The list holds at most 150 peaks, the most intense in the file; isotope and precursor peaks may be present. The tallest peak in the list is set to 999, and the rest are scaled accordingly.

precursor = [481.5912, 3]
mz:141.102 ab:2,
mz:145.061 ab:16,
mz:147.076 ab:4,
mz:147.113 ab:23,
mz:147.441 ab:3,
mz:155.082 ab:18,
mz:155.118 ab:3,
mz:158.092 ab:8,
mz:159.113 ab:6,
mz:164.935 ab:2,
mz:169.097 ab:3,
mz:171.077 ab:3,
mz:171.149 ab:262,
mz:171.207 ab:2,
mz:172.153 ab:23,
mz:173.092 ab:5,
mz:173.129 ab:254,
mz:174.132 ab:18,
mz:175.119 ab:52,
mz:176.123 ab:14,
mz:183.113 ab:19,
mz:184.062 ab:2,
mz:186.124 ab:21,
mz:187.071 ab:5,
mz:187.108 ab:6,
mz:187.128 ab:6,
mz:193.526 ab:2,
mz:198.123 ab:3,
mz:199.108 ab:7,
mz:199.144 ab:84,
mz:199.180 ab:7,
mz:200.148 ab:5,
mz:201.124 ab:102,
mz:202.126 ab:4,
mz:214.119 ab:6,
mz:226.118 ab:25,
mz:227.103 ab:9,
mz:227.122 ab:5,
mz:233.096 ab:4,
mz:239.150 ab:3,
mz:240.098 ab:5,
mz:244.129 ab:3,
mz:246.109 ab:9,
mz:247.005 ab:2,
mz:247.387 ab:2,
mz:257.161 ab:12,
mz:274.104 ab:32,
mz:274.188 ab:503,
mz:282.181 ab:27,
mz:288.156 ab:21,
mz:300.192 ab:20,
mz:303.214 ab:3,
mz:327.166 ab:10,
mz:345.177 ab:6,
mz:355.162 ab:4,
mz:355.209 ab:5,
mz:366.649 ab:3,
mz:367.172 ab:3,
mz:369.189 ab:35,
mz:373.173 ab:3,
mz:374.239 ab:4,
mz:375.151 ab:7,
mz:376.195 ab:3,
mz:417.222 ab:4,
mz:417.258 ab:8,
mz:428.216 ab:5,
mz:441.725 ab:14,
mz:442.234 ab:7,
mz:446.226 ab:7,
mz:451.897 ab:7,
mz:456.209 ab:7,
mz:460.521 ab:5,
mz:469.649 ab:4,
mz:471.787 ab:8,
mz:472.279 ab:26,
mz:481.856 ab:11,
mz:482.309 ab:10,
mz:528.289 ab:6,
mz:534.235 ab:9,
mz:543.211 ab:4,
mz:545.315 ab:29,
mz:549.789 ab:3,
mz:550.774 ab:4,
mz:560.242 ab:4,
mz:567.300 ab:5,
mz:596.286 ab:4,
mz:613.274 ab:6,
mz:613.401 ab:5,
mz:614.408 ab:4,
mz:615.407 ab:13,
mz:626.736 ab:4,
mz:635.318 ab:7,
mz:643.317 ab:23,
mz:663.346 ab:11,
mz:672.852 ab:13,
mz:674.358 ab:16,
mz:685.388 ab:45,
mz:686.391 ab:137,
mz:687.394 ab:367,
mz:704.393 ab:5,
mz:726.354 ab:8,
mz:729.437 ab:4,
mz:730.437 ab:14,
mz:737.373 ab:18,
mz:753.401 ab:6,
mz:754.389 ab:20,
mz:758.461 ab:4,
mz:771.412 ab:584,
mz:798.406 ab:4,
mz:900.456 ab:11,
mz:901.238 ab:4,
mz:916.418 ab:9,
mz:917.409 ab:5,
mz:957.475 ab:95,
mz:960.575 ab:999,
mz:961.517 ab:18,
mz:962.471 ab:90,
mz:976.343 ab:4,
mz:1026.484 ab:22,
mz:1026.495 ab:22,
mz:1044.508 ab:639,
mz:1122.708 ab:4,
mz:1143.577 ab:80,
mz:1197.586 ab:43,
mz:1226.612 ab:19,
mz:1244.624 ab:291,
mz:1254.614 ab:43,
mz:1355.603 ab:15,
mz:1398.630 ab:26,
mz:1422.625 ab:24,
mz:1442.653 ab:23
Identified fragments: 147.11 [y1 +K]; 303.21 [y2 +R]; 417.26 [y3 +N]; 545.32 [y4 +Q]; 674.36 [y5 +E]; 771.41 [y6 +P]; 900.46 [y7 +E]; 957.48 [y8 +G]; 1044.51 [y9 +S]; 1143.58 [y10 +V]; 1244.62 [y11 +T]; 199.14 [b2 +VV]; 300.19 [b3 +T]; 528.29 [y4-NH3]; 753.40 [y6-H2O]; 754.39 [y6-NH3]; 441.73 [y7-H2O²⁺]; 1226.61 [y11-H2O]; 663.35 [y12-H2O²⁺]; 282.18 [b3-H2O]; 171.15 [a2]; 145.06 [SG internal]; 159.11 [VS-CO internal]; 169.10 [VS-H2O internal]; 173.13 [VT-CO internal]; 183.11 [VT-H2O internal]; 187.07 [GE internal]; 187.11 [VS internal]; 199.11 [EP-CO internal]; 201.12 [VT internal]; 226.12 [VSG-H2O internal]; 227.10 [EP internal]; 244.13 [VSG internal]; 274.10 [SGE internal]; 288.16 [TVS internal]; 345.18 [TVSG internal]; 355.16 [PEQ internal]; 373.17 [VSGE internal]; 172.15 [a2 M+1]; 174.13 [VT-CO internal M+1]; 200.15 [b2 M+1]; 202.13 [VT internal M+1]; 227.12 [VSG-H2O internal M+1]
Assignment: VVTVSGEPEQNRK 0.99
Modifications: none
Formula: C60H103N19O22
Error: -0.5 ppm
Bond coverage: 11 of 12
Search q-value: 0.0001
Source protein: RNA-binding protein Nova-1 (Nova1, Q9JKN6)
Species: Mus musculus
Residues whose order the peaks leave open: none

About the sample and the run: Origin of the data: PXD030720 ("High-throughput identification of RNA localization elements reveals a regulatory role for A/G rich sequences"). organism=Mus musculus. Desthiobiotinylated in vitro transcribed RNA probes on streptavidin beads incubated with differentiated CAD or N2a cell lysate; eluates TCA-precipitated, microwave-assisted trypsin digestion; nanoAcquity UPLC with Q Exactive, HCD; MaxQuant label-free. Proteolytic enzyme: trypsin. Data acquired on Q Exactive HF. Note that fragments of known charge are reported as if singly charged.